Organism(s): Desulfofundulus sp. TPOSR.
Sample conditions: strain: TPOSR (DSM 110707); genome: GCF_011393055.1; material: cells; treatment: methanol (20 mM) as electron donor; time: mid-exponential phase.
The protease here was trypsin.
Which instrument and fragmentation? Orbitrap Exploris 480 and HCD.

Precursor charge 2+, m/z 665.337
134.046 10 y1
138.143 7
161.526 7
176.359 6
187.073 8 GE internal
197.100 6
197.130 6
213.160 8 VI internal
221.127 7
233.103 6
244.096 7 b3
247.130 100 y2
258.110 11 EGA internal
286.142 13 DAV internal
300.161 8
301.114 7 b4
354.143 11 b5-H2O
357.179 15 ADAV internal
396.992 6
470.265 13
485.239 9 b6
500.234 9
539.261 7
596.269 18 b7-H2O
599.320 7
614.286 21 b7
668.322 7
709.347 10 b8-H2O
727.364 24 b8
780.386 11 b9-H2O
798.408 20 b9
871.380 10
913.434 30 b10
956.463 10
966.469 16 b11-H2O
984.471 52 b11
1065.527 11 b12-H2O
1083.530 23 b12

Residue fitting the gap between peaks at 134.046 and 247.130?
Subtraction gives 113.084, which matches the residue mass of leucine or isoleucine (L/I) (113.084).

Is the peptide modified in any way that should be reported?
None to report.

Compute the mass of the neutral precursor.
1328.659 Da, the result of (m/z minus 1.00728) times 2.

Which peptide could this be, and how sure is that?
GGEGALELADAVID
Estimated probability: 0.99